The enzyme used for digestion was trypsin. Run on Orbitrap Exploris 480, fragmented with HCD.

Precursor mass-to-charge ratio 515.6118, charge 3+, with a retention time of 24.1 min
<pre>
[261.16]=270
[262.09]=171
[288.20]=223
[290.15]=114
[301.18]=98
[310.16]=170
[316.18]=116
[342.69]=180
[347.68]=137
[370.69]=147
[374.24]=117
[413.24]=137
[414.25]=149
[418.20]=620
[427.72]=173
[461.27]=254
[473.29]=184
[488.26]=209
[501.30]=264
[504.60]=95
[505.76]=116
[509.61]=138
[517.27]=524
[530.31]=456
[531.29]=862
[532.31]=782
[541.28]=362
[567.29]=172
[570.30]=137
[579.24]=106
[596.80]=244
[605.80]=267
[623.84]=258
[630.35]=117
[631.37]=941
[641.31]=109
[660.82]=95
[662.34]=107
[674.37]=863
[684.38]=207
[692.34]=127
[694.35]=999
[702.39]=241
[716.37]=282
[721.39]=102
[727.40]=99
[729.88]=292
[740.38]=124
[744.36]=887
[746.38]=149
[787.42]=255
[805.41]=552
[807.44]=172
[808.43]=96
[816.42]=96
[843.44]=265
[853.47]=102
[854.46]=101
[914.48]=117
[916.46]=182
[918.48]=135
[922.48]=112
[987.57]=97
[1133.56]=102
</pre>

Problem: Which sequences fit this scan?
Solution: LRDMIDVATGGQLR [firm]

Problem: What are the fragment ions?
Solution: 288.20 -> y_2, 473.29 -> y_4, 530.31 -> y_5, 316.18 -> y_6^2, 702.39 -> y_7, 716.37 -> y_13^2, 744.36 -> b_6, 843.44 -> b_7, 914.48 -> b_8, 684.38 -> y_7-H2O, 342.69 -> y_7-H2O^2, 509.61 -> precursor-H2O^3